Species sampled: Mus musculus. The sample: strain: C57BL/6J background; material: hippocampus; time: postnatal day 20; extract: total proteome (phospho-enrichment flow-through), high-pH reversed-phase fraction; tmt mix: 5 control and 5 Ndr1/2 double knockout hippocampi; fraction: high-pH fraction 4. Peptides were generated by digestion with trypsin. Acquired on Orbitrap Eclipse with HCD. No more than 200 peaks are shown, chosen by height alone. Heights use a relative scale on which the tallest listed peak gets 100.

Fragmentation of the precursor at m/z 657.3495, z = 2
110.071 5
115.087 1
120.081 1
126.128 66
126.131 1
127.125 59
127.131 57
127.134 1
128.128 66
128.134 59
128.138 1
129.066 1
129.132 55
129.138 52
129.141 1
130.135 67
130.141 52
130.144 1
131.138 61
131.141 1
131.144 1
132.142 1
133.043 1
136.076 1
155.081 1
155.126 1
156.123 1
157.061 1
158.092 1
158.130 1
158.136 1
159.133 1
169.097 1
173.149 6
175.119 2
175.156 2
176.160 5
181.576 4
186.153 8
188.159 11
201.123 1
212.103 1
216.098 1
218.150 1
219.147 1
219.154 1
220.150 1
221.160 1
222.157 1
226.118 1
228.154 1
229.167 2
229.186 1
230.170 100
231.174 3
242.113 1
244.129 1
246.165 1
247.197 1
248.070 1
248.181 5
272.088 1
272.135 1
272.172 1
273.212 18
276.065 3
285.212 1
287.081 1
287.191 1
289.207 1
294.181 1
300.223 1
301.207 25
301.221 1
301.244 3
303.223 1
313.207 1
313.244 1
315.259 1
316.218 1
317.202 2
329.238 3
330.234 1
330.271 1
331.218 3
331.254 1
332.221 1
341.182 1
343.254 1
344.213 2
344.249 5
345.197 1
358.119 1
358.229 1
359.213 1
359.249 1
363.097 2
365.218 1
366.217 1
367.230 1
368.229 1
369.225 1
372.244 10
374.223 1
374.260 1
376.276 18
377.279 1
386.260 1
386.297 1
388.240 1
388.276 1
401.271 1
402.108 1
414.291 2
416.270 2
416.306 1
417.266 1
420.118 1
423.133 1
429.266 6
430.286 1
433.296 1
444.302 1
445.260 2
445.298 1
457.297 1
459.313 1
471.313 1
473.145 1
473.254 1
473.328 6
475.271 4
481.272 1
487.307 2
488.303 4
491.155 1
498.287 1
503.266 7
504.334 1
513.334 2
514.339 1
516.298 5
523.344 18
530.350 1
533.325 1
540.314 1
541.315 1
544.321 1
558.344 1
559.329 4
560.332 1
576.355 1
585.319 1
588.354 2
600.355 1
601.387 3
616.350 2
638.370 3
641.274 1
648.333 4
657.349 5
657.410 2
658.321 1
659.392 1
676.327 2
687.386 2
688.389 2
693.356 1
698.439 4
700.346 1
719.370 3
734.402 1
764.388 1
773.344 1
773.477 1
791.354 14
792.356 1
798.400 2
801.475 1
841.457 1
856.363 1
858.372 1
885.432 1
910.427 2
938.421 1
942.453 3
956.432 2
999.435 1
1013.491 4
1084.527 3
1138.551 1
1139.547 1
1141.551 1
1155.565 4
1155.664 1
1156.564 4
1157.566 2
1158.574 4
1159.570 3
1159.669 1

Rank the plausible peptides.
[TMT6plex]-AAGSC[Carbamidomethyl]DFK[TMT6plex]
Confidence: 99%

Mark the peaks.
376.276 is y1 | 523.344 is y2 | 638.370 is y3 | 798.400 is y4 | 885.432 is y5 | 942.453 is y6 | 1013.491 is y7 | 301.207 is b1 | 372.244 is b2 | 429.266 is b3 | 516.298 is b4 | 676.327 is b5 | 791.354 is b6 | 938.421 is b7 | 359.249 is y1-NH3 | 498.287 is b4-H2O | 773.344 is b6-H2O | 273.212 is a1 | 344.249 is a2 | 401.271 is a3 | 488.303 is a4 | 648.333 is a5 | 910.427 is a7 | 657.349 is precursor++ | 216.098 is int(AGS) | 363.097 is int(SC[Carbamidomethyl]D) | 420.118 is int(GSC[Carbamidomethyl]D) | 423.133 is int(C[Carbamidomethyl]DF) | 120.081 is Imm-F | 133.043 is Imm-C(cam) | 230.170 is tag ion | 126.128 is reporter ion | 126.131 is reporter ion | 127.125 is reporter ion | 127.131 is reporter ion | 127.134 is reporter ion | 128.128 is reporter ion | 128.134 is reporter ion | 128.138 is reporter ion | 129.132 is reporter ion | 129.138 is reporter ion | 129.141 is reporter ion | 130.135 is reporter ion | 130.141 is reporter ion | 130.144 is reporter ion | 131.138 is reporter ion | 131.141 is reporter ion | 131.144 is reporter ion | 132.142 is reporter ion isotope | 231.174 is tag ion isotope | 377.279 is y1 isotope | 792.356 is b6 isotope

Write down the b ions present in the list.
b1, b2, b3, b4, b5, b6 and b7.

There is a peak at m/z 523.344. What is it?
Ion y2 is the peak at m/z 523.344: the last 2 residues (FK), charge 1+.